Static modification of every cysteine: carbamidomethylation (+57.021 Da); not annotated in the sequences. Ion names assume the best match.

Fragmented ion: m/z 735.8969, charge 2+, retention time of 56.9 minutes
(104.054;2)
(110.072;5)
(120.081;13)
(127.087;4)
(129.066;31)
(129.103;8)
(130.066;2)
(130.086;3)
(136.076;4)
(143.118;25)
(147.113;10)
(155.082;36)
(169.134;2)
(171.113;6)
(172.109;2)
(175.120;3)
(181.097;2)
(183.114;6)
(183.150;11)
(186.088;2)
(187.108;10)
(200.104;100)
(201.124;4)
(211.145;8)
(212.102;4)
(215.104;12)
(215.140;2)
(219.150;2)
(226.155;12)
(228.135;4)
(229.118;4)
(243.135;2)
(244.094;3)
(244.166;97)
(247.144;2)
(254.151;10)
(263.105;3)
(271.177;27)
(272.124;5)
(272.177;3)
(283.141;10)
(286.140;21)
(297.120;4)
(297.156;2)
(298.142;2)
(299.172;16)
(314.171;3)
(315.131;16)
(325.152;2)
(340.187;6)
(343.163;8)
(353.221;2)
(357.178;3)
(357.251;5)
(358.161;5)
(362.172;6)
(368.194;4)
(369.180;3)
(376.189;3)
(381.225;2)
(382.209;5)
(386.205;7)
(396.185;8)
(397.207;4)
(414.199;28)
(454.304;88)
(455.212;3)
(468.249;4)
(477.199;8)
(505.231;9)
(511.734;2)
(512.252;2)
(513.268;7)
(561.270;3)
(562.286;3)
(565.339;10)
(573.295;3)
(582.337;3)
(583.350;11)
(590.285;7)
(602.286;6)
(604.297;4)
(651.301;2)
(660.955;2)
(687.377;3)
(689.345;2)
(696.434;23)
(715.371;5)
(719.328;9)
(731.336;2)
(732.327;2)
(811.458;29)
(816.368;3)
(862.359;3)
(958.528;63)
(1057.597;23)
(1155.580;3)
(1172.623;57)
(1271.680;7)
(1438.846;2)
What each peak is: 120.081 immonium F; 129.066 b(2); 129.103 y(1)-H2O; 130.086 y(1)-NH3; 143.118 int. AV-CO; 147.113 y(1); 171.113 int. AV; 172.109 a(3); 183.150 int. PL-CO; 187.108 int. VD-CO; 200.104 b(3); 201.124 int. DL-CO; 211.145 int. PL; 215.104 int. VD; 215.140 int. LE-CO; 219.150 int. VF-CO; 226.155 y(2)-H2O; 229.118 int. DL; 243.135 int. LE; 244.166 y(2); 247.144 int. VF; 263.105 int. FD; 271.177 a(4); 286.140 int. AVD; 299.172 b(4); 314.171 int. VDV; 340.187 int. LEP; 357.178 int. AAVD; 357.251 y(3); 358.161 int. DLE; 362.172 int. DVF; 376.189 int. FDL; 386.205 a(5); 396.185 b(5)-H2O; 414.199 b(5); 454.304 y(4); 455.212 int. DLEP; 477.199 int. DVFD; 505.231 int. FDLE; 513.268 b(6); 565.339 y(5)-H2O; 583.350 y(5); 696.434 y(6); 811.458 y(7); 958.528 y(8); 1057.597 y(9); 1172.623 y(10)
Proposed sequence: GAAVDVFDLEPLPK
Confidence: 99%
Mods: none
Formula: C68H107N15O21
Cleavages seen: 12 of 13
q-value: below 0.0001
Neutral mass: 1469.779 Da

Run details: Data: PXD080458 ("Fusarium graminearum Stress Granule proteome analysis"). The specimen is from Fusarium graminearum. Sample details: extract: stress granule-enriched fraction. The digesting enzyme was trypsin. Tandem mass spectra were obtained on Q Exactive.